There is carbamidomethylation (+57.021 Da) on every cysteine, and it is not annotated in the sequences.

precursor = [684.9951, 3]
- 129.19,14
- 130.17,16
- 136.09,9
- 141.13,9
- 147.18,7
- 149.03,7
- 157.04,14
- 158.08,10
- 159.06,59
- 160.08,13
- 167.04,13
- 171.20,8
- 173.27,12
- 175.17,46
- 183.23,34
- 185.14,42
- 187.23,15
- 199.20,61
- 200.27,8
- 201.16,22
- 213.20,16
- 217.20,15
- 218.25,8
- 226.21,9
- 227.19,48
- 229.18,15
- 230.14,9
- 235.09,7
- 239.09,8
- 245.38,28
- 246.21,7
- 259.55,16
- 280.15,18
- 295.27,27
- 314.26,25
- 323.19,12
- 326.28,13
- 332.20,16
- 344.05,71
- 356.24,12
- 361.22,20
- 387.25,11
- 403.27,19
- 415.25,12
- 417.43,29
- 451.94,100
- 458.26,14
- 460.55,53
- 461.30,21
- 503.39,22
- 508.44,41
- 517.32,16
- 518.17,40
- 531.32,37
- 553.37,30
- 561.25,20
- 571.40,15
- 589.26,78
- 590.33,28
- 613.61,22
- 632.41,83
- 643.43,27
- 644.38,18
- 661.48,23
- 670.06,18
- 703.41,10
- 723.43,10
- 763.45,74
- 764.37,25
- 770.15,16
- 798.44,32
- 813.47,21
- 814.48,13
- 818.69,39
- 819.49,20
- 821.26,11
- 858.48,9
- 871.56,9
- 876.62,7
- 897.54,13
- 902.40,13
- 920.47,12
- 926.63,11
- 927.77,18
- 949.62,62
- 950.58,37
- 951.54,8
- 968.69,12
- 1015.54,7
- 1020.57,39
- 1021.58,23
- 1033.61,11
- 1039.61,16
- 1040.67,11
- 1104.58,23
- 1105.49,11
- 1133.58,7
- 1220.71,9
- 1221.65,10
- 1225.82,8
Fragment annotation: y1 at 175.17, y3 at 361.22, y5 at 531.32, y6 at 632.41, y7 at 763.45, y8 at 949.62, y9 at 1020.57, y10 at 1133.58, y11 at 1220.71, b5 at 518.17, b6 at 589.26, b6²⁺ at 295.27, b7²⁺ at 344.05, b8²⁺ at 417.43, b9 at 920.47, b10 at 1033.61, b10²⁺ at 517.32, b11 at 1104.58, b9-H2O²⁺ at 451.94, b10-H2O at 1015.54, a2 at 239.09, b9²⁺ or y4 at 460.55, b14³⁺ or b10-H2O²⁺ at 508.44, imm(W) at 159.06, b6 iso1 at 590.33, y7 iso1 at 764.37, y8 iso1 at 950.58, y9 iso1 at 1021.58, b11 iso1 at 1105.49
Suggested sequence: HEGGHAPFSLAWMTAVGER (confidence 0.99)
Chemical formula: C91H133N27O26S; Theoretical neutral mass: 2051.9636 Da; Precursor error: -0.1 ppm; Bond coverage: 12 of 18; Protein: F420-dependent glucose-6-phosphate dehydrogenase (fgd, A0QQJ4); Residues: 46-64; Stretches of unproven order: H1-H5, A15-V16, G17-E18

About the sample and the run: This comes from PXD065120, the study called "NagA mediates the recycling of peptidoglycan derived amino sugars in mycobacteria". Sample: Mycolicibacterium smegmatis. Sample conditions: material: whole cells; medium: Middlebrook 7H9; time: mid-exponential phase (OD600 0.8); genotype: wild type. Protease: trypsin. These spectra were measured on Orbitrap Fusion. Expect fragment mass errors of up to 0.5 m/z.